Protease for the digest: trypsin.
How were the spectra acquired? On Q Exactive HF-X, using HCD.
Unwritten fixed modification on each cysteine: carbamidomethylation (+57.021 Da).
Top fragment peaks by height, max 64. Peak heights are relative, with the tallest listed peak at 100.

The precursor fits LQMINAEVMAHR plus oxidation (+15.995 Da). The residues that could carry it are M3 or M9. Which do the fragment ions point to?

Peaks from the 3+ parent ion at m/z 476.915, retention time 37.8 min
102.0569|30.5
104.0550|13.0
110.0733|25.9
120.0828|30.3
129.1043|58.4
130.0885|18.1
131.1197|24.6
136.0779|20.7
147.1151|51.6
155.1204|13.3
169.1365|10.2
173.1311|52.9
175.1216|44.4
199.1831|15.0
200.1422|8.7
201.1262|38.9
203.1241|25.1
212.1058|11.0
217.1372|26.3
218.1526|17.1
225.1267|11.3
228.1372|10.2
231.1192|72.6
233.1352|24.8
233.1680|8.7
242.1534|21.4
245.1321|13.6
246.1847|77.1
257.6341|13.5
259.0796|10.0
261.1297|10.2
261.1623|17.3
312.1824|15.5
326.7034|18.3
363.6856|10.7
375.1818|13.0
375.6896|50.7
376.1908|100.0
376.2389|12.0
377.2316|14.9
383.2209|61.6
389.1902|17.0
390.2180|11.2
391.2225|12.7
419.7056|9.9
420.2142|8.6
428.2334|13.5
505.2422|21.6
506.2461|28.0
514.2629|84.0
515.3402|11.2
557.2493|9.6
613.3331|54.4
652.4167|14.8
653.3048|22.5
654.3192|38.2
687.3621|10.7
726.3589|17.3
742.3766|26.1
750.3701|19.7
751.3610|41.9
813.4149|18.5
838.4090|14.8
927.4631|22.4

M3 carries the modification: LQM(+15.99)INAEVMAHR. A fit to y4 at 514.2629, y5 at 613.3331 and y6 at 742.3766 is obtained with M3 and not with M9.

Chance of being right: 0.99
What each peak is:
175.1216 y1 +R
312.1824 y2 +H
383.2209 y3 +A
514.2629 y4 +M
257.6341 y4++
613.3331 y5 +V
742.3766 y6 +E
813.4149 y7 +A
927.4631 y8 +N
242.1534 b2 +LQ
389.1902 b3 +M(+15.99)
687.3621 b6 +INA
225.1267 b2-NH3
102.0569 Imm-E
104.0550 Imm-M
110.0733 Imm-H